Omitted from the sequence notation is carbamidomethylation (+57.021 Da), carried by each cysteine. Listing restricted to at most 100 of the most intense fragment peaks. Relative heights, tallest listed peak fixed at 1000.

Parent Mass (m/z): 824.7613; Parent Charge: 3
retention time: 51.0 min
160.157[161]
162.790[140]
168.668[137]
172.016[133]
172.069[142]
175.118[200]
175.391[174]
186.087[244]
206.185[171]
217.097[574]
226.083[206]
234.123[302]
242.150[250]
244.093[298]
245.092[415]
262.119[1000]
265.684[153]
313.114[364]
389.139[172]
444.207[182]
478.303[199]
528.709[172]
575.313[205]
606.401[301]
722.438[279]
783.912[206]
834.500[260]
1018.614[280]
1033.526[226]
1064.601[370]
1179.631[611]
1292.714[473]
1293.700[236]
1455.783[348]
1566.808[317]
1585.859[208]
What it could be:
- FNANESLIQYIDTELDKAFIK (prob. 0.90)
Modified residues: none; Precursor mass error: +1.5 ppm; Bond coverage: 7 of 20; Protein: Phosphoglucomutase/phosphomannomutase alpha/beta/alpha domain I (Fjoh_0112, A5FNR5); Position in protein: 190-210; Species: Flavobacterium johnsoniae; Residues whose order the peaks leave open: F1-N2, A3-Q9, T13-D16, A18-K21
Fragment assignments: 478.303 y(4), 606.401 y(5) +K, 1064.601 y(9), 1179.631 y(10) +D, 1292.714 y(11) +I, 1455.783 y(12) +Y, 262.119 b(2) +FN, 1566.808 y(13)-NH3, 783.912 y(13)-NH3(2+), 245.092 b(2)-NH3, 234.123 a(2), 186.087 internal NA, 226.083 internal NE-H2O, 242.150 internal IQ, 244.093 internal NE, 444.207 internal NESL

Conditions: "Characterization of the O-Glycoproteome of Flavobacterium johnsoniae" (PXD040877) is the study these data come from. The biological source of the sample is Flavobacterium johnsoniae UW101. Experimental condition: strain: UW101; extract: SDS-PAGE gel bands, trypsin digest. The digest was prepared with trypsin. Run on Orbitrap Fusion Lumos.